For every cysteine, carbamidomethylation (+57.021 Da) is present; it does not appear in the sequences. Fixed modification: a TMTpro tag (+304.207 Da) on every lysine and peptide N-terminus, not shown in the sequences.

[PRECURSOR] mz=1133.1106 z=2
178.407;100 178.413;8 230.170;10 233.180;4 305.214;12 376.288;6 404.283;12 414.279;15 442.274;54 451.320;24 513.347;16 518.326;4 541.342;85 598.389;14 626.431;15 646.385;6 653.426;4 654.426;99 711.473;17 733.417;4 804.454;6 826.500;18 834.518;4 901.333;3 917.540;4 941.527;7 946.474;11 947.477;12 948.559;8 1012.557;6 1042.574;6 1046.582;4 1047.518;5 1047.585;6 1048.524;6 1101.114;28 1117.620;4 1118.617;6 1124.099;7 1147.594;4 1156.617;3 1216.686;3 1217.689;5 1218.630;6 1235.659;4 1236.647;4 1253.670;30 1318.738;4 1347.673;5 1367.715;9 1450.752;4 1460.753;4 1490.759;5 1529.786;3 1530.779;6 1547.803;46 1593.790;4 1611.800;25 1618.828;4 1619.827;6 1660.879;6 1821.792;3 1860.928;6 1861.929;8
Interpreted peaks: 451.320 is y1, 598.389 is y2, 711.473 is y3, 826.500 is y4, 941.527 is y5, 1042.574 is y6, 1156.617 is y7, 1253.670 is y8, 1367.715 is y9, 1611.800 is y11, 442.274 is b1, 541.342 is b2, 654.426 is b3, 1012.557 is b6, 1235.659 is y8-18, 1236.647 is y8-17, 1450.752 is y10-64, 1547.803 is y11-64, 1593.790 is y11-18, 1660.879 is y12-64, 834.518 is b5-64, 948.559 is b6-64, 1490.759 is b11-64, 414.279 is a1, 513.347 is a2, 626.431 is a3, 1101.114 is parent-64^2+, 1124.099 is parent-18^2+, 305.214 is whole tag
Putative peptide: HVIPM(ox)NPNTDDLFK, very high, 99%
Molecular formula: C89[13C]14H163N21[15N]4O29S | Error: -2.4 ppm | Explained intensity: 66% | Cleavages seen: 12 of 13 | Protein: Plastin-3 (PLS3, P13797) | Order not shown by the fragments: P4-M5

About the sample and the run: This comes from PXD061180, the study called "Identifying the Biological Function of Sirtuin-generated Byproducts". The sample was prepared from Homo sapiens. Experimental condition: strain: HCT116; material: cell lysate; extract: soluble fraction after 48-58 °C heat gradient; multiplexed treatments: water control, O-acetyl-ADP-ribose, ADP-ribose, nicotinamide, NAD, AMP (1 mM each). Enzymatic digestion was performed using trypsin. Acquired on Orbitrap Fusion Lumos with HCD.